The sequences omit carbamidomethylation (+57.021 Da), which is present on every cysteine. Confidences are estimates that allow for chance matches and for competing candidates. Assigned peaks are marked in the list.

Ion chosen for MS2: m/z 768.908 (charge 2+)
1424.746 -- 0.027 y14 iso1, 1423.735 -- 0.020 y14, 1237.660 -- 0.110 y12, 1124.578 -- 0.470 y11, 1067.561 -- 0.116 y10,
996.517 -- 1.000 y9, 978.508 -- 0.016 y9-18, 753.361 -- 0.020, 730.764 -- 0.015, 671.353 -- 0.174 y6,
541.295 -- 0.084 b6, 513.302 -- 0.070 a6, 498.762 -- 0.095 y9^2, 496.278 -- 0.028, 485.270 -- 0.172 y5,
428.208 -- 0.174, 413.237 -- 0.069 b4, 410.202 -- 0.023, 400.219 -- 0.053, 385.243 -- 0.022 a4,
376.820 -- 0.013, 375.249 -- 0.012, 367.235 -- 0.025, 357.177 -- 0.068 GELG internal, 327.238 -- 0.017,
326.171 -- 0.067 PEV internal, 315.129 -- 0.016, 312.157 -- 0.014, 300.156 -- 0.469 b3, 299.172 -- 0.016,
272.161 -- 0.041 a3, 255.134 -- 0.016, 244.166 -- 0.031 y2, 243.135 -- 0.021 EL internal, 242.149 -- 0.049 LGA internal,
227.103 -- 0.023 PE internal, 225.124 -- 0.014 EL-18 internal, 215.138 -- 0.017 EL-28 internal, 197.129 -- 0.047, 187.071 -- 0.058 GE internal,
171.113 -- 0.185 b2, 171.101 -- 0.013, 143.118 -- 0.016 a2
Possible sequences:
1) IGELGAPEVWGPSPK	high
Modifications: none
Elemental formula: C71H109N17O21
Bonds covered: 9 of 14
From protein: NKAP-like protein (NKAPL, Q5M9Q1)
Protein positions: 128-142
Protein's organism: Homo sapiens

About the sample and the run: The sample was prepared from Homo sapiens. Protein digestion was performed with trypsin. Fragmentation = HCD.